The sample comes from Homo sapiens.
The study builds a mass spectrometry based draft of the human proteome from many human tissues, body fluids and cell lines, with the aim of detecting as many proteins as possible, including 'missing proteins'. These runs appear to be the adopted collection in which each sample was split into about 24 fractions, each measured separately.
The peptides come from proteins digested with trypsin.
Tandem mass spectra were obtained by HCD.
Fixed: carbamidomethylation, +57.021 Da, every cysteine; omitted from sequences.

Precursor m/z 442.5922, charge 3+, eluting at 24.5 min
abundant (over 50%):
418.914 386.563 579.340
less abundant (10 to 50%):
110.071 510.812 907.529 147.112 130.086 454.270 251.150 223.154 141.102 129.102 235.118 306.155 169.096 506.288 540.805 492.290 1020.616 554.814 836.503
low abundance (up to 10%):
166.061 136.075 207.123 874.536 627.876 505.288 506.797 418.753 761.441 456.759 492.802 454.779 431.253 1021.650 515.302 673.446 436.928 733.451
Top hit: APHLAYLRTGVK 0.99
Mods: none
Elemental formula: C61H100N18O15
Precursor mass error: -5.1 ppm
Bonds covered: 7 of 11
Species: Homo sapiens
Residues whose order the peaks leave open: Y6-G10
Identified fragments:
418.914 y(11)³⁺
386.563 y(10)³⁺
579.340 y(10)²⁺
110.071 imm H
510.812 y(9)²⁺
907.529 y(8)
147.112 y(1)
130.086 y(1)-NH3
454.270 y(8)²⁺
251.150 int HL
223.154 int HL-CO
141.102 a(2)
129.102 y(1)-H2O
235.118 int PH
306.155 b(3)
169.096 b(2)
540.805 b(10)²⁺
1020.616 y(9)
836.503 y(7)
136.075 imm Y
207.123 int PH-CO
418.753 y(7)²⁺